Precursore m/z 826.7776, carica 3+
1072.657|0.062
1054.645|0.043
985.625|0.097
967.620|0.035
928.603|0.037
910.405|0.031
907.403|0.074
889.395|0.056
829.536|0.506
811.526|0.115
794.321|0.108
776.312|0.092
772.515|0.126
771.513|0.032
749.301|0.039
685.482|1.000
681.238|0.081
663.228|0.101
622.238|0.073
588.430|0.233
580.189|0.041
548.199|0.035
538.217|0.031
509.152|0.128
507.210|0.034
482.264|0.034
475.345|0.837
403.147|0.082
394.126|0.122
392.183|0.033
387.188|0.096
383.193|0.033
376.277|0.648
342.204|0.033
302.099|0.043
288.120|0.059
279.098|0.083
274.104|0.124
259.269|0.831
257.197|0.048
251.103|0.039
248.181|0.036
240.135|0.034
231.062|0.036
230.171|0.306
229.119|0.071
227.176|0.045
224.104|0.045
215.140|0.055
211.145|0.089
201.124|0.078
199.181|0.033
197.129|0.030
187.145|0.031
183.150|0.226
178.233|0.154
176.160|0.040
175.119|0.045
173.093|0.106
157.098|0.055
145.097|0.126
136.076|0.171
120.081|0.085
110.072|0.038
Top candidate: TADDYDLILTGDLSGVGSPIVK[TMT6plex] 99%
Elemental formula: C107[13C]4H181N24[15N]O38 | Share of listed intensity explained: 80% | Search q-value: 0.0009 | Organism: Bacillus subtilis | Observed mass: 2477.311 Da | Order taken from the database: T1-A2, Y5-D6, L9-L13
Annotated peaks:
m/z 376.277: y1
m/z 475.345: y2
m/z 588.430: y3
m/z 685.482: y4
m/z 772.515: y5
m/z 829.536: y6
m/z 928.603: y7
m/z 985.625: y8
m/z 1072.657: y9
m/z 173.093: b2
m/z 288.120: b3
m/z 403.147: b4
m/z 681.238: b6
m/z 794.321: b7
m/z 907.403: b8
m/z 811.526: y6-H2O
m/z 967.620: y8-H2O
m/z 1054.645: y9-H2O
m/z 548.199: b5-H2O
m/z 663.228: b6-H2O
m/z 776.312: b7-H2O
m/z 889.395: b8-H2O
m/z 145.097: a2
m/z 157.098: internal GV
m/z 183.150: internal PI-CO
m/z 187.145: internal LT-CO
m/z 197.129: internal LT-H2O
m/z 199.181: internal LI-CO
m/z 201.124: internal LS
m/z 211.145: internal PI
m/z 215.140: internal LT
m/z 227.176: internal LI
m/z 229.119: internal DL
m/z 231.062: internal DD
m/z 251.103: internal DY-CO
m/z 274.104: internal TGD
m/z 279.098: internal DY
m/z 302.099: internal ADD
m/z 342.204: internal DLI
m/z 387.188: internal LTGD
m/z 392.183: internal YDL
m/z 394.126: internal DDY
m/z 507.210: internal DYDL
m/z 509.152: internal DDYD
m/z 136.076: Y immonium
m/z 230.171: whole tag

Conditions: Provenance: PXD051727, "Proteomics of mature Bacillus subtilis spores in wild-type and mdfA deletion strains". Species of origin: Bacillus subtilis PY79. Conditions of this sample: strain: PY79; material: mature spores; extract: high pH reversed-phase peptide fraction; fraction: 2. Digest: trypsin. Instrument of acquisition: Orbitrap Fusion.